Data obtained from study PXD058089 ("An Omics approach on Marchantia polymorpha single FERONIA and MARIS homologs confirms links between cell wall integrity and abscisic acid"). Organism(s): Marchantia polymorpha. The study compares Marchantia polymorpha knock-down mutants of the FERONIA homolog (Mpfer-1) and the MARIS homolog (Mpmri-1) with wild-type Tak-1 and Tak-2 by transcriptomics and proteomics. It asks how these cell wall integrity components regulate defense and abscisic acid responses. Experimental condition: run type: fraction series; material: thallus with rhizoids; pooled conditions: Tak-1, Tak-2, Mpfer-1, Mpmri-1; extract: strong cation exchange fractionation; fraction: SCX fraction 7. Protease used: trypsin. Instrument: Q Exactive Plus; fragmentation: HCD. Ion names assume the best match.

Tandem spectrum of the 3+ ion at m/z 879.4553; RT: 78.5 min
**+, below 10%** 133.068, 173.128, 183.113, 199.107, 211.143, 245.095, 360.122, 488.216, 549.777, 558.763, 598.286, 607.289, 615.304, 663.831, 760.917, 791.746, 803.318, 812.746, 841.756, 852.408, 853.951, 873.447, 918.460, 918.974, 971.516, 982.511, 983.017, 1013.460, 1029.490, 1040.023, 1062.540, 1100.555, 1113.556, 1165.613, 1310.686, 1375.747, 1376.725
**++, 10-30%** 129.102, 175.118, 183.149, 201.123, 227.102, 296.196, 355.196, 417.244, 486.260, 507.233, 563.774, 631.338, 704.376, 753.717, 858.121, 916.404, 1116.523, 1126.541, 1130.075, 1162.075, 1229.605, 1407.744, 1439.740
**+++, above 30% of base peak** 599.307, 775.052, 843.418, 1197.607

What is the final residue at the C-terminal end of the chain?
Arginine, symbol R.

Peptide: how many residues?
Its length is 23 residues.

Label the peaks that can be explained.
173.128 (a2); 175.118 (y1); 183.113 (b2-H2O); 183.149 (internal-IP-CO); 199.107 (internal-PE-CO); 201.123 (b2); 211.143 (internal-IP); 227.102 (internal-PE); 245.095 (internal-PM(ox)); 296.196 (b3-H2O); 355.196 (internal-PEK); 360.122 (internal-PM(ox)D); 417.244 (y3); 486.260 (y8++); 488.216 (internal-PM(ox)DK); 558.763 (b10++); 599.307 (y10++); 615.304 (b11++); 631.338 (y5); 663.831 (b12++); 704.376 (y12++); 760.917 (y13++); 775.052 (y20+++); 812.746 (y21+++); 841.756 (y22+++); 843.418 (y7); 853.951 (y15++); 858.121 (parent-CH4SO+++); 873.447 (parent-H2O+++); 971.516 (y8); 982.511 (y17++); 983.017 (y17++ isotope); 1040.023 (y18++); 1100.555 (y9); 1113.556 (y19++); 1116.523 (b10); 1130.075 (y20-CH4SO++); 1162.075 (y20++); 1165.613 (b11-CH4SO); 1197.607 (y10); 1229.605 (b11); 1310.686 (y11); 1375.747 (b13-CH4SO); 1407.744 (y12); 1439.740 (b13)

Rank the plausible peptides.
ISIPM(ox)DKEGEIPIPEKPDVDLER
Confidence in the match: almost certain